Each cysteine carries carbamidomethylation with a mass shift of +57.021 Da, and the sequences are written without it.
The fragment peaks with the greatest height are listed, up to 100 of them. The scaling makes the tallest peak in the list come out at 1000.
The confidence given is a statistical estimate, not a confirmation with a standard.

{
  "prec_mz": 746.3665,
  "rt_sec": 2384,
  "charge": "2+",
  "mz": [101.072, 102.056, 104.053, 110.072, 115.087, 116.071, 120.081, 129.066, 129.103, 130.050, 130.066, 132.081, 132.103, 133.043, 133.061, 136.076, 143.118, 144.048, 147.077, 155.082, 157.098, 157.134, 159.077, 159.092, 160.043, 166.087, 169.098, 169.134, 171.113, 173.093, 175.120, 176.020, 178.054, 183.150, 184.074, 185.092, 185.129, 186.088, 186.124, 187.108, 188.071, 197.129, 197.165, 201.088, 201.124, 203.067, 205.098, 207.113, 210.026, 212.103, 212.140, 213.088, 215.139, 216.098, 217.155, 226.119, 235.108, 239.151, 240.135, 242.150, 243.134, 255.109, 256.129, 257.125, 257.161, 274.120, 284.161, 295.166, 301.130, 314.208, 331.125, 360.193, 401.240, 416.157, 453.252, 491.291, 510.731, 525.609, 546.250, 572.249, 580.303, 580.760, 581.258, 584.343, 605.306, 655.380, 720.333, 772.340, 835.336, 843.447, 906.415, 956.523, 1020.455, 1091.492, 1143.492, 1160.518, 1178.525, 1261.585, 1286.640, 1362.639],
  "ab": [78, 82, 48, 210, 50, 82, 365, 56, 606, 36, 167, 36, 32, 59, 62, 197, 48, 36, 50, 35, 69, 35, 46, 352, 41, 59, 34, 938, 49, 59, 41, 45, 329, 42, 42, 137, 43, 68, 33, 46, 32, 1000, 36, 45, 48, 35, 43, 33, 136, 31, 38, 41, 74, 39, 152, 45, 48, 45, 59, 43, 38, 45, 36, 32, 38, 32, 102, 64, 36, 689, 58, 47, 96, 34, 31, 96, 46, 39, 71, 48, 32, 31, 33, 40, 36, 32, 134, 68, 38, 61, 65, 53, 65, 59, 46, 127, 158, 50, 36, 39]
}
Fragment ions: 217.155 = y2 +VV; 314.208 = y3 +P; 401.240 = y4 +S; 257.161 = b2 +KQ; 605.306 = b5 +SFN; 720.333 = b6 +D; 906.415 = b7 +W; 1020.455 = b8 +N; 510.731 = b8²⁺; 1091.492 = b9 +A; 546.250 = b9²⁺; 1178.525 = b10 +S; 239.151 = b2-H2O; 240.135 = b2-NH3; 1160.518 = b10-H2O; 580.760 = b10-H2O²⁺; 581.258 = b10-NH3²⁺; 256.129 = ASP internal; 284.161 = SPV internal; 416.157 = NDW internal; 101.072 = immonium Q; 120.081 = immonium F; 159.092 = immonium W
Peptide: KQSFNDWNASPVV, probability 0.99
Modifications: none; Molecular formula: C67H98N18O21; Precursor mass error: +2.0 ppm; Intensity explained: 29%; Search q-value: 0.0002; Precursor neutral mass: 1490.718 Da; Order not shown by the fragments: K1-Q2, S3-N5

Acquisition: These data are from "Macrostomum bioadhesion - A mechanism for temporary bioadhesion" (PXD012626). Organism of origin: Macrostomum lignano. Sample details: strain: DV1; material: tail tissue; extract: deglycosylated. Protease used: Lys-N. Mass spectrometer Q Exactive, fragmentation HCD.